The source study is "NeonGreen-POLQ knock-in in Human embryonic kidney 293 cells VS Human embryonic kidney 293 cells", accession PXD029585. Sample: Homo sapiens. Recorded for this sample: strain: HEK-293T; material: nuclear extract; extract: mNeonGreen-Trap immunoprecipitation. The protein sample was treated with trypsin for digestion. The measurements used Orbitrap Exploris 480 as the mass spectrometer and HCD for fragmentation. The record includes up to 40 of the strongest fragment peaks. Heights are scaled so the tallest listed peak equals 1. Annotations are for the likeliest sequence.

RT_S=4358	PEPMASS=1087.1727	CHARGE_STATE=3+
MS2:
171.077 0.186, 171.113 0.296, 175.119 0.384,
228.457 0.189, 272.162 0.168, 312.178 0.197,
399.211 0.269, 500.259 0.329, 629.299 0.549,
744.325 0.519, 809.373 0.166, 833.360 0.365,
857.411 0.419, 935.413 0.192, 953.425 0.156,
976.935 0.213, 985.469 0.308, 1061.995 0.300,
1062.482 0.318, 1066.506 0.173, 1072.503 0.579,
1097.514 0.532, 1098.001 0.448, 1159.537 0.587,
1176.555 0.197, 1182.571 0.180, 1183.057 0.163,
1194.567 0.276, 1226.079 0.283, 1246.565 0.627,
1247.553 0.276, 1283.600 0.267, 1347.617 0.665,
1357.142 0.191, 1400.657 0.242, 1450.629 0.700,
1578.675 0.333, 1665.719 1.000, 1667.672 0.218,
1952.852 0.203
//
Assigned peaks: 175.119 y1 +R; 312.178 y2 +H; 399.211 y3 +S; 500.259 y4 +T; 629.299 y5 +E; 744.325 y6 +D; 857.411 y7 +L; 985.469 y8 +Q; 1072.503 y9 +S; 1159.537 y10 +S; 1246.565 y11 +S; 1347.617 y12 +T; 1450.629 y13 +C; 1578.675 y14 +Q; 1665.719 y15 +S; 833.360 y15++; 1952.852 y18 +SSI; 976.935 y18++; 1061.995 y20++ +GL; 1097.514 y21++ +A; 1182.571 y23++ +GI; 1226.079 y24++ +S; 1283.600 y25++ +D; 1357.142 y26++ +F; 1400.657 y27++ +S; 171.113 b2 +IG; 272.162 b3 +T; 809.373 b8; 953.425 b10 +SG; 1066.506 b11 +I; 1194.567 b13 +AG; 935.413 b10-H2O; 1176.555 b13-H2O
Rank 1: IGTSTSFDSGIAGLSSISQCTSSSQLDETSHR
Reliability: almost certain, 99%
Chemical formula: C132H215N39O55S; Calculated monoisotopic mass: 3258.4946 Da; Error: +0.5 ppm; Bonds covered: 27 of 31; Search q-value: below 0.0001; Precursor neutral mass: 3258.496 Da